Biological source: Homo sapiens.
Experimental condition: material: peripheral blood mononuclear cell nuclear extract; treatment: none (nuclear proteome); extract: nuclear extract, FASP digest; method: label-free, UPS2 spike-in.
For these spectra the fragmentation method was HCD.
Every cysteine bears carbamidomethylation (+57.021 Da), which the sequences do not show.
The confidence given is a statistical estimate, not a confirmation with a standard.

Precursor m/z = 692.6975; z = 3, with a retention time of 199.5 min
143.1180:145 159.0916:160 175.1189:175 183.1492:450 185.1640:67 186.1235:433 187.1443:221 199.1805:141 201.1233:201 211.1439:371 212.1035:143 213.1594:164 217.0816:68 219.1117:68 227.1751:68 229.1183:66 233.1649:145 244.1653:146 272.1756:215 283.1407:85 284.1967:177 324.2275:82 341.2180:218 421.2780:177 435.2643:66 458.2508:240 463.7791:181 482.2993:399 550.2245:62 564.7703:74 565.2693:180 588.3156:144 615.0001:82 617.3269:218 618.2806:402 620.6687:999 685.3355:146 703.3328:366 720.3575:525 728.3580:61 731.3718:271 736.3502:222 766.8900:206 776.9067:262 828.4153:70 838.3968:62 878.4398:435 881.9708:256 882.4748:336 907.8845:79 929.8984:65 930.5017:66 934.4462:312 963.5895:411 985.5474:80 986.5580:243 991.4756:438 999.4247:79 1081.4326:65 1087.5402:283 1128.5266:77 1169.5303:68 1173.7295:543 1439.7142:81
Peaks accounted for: 159.0916 [W immonium], 175.1189 [y1], 217.0816 [b2], 324.2275 [internal-PIL], 421.2780 [internal-PPIL], 564.7703 [y10^2+], 588.3156 [y16^3+], 620.6687 [y17^3+], 720.3575 [y13^2+], 736.3502 [y6], 776.9067 [y14^2+], 881.9708 [y16^2+], 882.4748 [y16^2+ iso1], 930.5017 [y17^2+], 934.4462 [y8], 991.4756 [y9], 1128.5266 [y10], 1439.7142 [y13]
Match: TDPPILPLTHGPTGGFNWR - 99%
Modified residues: none; Molecular formula: C96H142N26O26; Calculated mass: 2075.0589 Da; Matched intensity: 33%; Bonds covered: 9 of 18; Species: Homo sapiens; Measured neutral mass: 2075.071 Da; Residues the ladder does not order: T1-D2, P4-I5, P7-T9, P12-T13, G14-W18